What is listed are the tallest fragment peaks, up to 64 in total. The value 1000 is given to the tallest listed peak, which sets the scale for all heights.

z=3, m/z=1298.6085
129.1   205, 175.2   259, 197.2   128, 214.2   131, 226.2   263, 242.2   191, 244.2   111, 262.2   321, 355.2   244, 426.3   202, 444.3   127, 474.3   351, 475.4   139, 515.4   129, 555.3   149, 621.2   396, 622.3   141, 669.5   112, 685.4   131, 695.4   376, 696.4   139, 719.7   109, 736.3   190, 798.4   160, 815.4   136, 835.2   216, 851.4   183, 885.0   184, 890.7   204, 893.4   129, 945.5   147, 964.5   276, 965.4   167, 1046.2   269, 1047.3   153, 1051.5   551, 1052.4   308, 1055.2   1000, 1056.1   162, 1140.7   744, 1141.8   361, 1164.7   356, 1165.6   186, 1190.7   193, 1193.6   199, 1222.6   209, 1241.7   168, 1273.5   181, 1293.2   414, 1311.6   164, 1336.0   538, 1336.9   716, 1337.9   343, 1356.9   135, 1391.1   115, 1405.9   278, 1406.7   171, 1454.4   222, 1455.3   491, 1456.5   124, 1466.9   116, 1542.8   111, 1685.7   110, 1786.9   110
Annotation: y1+ +R 175.2, y2+ +S 262.2, y4+ +PD 474.3, y5+ +F 621.2, y6+ +D 736.3, y7+ +D 851.4, y7++ 426.3, y8+ +L 964.5, y9+ +S 1051.5, y10+ +L 1164.7, y11+ +F 1311.6, y18++ 1055.2, y26++ 1391.1, b2+ +QL 242.2, b5+ +SSV 515.4, b8++ +QED 444.3, b15+ 1542.8, b16++ +S 815.4, b18++ +GV 893.4, y2-H2O+ 244.2, y18-H2O++ 1046.2, a2+ 214.2, y4+ M+1 475.4, y5+ M+1 622.3, y8+ M+1 965.4, y9+ M+1 1052.4, y10+ M+1 1165.6
Suggested sequence: QLSSVQEDRANGVASSGVPQEAENEFLSLDDFPDSR - 0.90
PTMs: none; Calculated mass: 3892.7987 Da; Cleavages seen: 17 of 35; Protein match: Condensin-2 complex subunit H2 (NCAPH2, Q6IBW4); Order taken from the database: Q1-L2, S3-V5, Q6-D8, R9-A10, N11-S15, G17-V18, P19-E25, P33-D34

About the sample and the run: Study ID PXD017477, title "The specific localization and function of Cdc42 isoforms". This sample is of Homo sapiens origin. GFP-Trap pull-down from transfected HEK cell lysates, on-bead trypsin/LysC digestion, C18 StageTip desalting; nanoLC C18 50 cm, 100 min gradient, Orbitrap Fusion with HCD and ion-trap MS/MS; Sequest HT/Proteome Discoverer search results (.msf). Conditions of this sample: strain: HEK; material: cell lysate; extract: GFP-Trap immunoprecipitation, on-bead trypsin/LysC digest; time: 2 days after transfection. Proteins were proteolysed with trypsin. Spectra were acquired by HCD fragmentation; the instrument was Orbitrap Fusion. Fragment m/z values are accurate only to about 0.5.